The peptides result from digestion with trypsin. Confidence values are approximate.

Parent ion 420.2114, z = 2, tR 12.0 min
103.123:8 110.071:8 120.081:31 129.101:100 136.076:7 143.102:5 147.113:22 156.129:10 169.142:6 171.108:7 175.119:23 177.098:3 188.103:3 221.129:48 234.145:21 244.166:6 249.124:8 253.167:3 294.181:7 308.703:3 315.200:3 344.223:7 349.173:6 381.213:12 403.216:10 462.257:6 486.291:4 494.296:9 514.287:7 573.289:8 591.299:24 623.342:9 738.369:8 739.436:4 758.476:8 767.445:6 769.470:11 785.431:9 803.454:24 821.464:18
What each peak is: y1 = 147.11, y2 = 234.15, y3 = 349.17, y4 = 462.26, y5 = 591.30, y6 = 738.37, b2 = 249.12, y1-18 = 129.10, y5-18 = 573.29, a2 = 221.13, F immonium = 120.08
Hits: {"TFELDSK": "99%"}
Molecular formula: C37H58N8O14
Calculated mass: 838.4072 Da
Mass error: +1.2 ppm
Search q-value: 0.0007
Measured neutral mass: 838.408 Da